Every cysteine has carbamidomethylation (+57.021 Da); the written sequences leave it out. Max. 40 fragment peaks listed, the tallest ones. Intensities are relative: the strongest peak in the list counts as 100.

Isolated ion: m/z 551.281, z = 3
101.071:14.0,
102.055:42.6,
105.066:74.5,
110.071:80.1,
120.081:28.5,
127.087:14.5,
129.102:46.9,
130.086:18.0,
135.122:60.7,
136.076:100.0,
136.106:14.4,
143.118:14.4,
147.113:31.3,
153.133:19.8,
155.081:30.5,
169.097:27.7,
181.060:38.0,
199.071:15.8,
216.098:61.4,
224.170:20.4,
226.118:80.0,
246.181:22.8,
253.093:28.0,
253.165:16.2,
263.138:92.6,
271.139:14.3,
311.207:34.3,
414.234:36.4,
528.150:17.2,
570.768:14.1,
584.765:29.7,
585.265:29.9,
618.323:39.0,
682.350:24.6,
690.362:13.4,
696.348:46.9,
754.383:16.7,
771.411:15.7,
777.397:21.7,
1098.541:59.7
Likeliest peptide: SQGPALPSHSLSN(deam)EVK
Match confidence: 80%
Precursor neutral mass: 1650.821 Da
Peak assignments: {"immonium H": 110.071, "internal GPA": 226.118, "b2": 216.098, "y10": 1098.541, "y1-H2O": 129.102, "immonium E": 102.055, "y1": 147.113, "y2": 246.181, "y7": 777.397, "y1-NH3": 130.086, "b2-NH3": 199.071, "immonium Q": 101.071, "y6": 690.362}

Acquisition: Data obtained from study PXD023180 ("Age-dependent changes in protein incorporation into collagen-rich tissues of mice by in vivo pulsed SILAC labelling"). Taxon: Mus musculus. Experimental condition: treatment: pulsed SILAC heavy lysine diet. The digesting enzyme was trypsin. The spectra were recorded with HCD fragmentation.